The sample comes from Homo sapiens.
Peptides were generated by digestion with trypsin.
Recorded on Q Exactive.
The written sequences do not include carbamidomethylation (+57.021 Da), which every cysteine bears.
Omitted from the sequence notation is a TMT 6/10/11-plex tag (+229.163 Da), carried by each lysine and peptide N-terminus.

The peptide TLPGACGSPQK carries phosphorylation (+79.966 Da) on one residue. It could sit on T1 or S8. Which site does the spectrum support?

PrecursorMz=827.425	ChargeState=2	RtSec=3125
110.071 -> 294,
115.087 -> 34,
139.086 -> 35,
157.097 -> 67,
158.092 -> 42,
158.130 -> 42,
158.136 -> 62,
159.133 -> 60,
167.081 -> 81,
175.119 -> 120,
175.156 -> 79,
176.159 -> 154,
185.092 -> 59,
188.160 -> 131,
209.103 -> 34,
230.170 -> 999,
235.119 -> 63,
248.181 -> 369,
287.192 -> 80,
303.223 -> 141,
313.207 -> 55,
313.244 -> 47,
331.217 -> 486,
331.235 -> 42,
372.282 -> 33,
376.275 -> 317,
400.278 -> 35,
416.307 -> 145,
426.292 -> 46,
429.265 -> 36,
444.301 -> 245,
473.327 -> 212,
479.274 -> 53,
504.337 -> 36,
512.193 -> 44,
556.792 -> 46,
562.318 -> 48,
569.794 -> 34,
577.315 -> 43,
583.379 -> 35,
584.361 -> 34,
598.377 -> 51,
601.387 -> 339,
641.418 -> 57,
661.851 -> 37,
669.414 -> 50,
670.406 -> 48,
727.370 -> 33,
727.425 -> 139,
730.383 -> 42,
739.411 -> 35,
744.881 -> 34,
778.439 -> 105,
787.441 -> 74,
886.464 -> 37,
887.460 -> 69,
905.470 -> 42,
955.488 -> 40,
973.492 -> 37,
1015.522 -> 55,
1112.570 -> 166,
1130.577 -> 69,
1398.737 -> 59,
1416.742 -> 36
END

Assigned site S8: TLPGACGS(ph)PQK. Judged by b1 at 331.217, b2 at 444.301 and b4 at 598.377, the fit is to S8 and not to T1.

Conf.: 0.99
Fragment matches: 230.170 whole tag; 331.217 b1; 601.387 y3; 376.275 y1; 444.301 b2; 1112.570 y9-H3PO4; 416.307 a2; 303.223 a1; 727.425 y5-H3PO4; 778.439 p-H3PO4²⁺; 887.460 y6-H3PO4; 641.418 a5; 1015.522 y8-H3PO4; 598.377 b4; 669.414 b5; 670.406 y4-H3PO4; 556.792 y9-H3PO4²⁺; 426.292 b2-H2O; 955.488 b8-H3PO4; 886.464 b7; 504.337 y2; 583.379 y3-H2O; 584.361 y3-NH3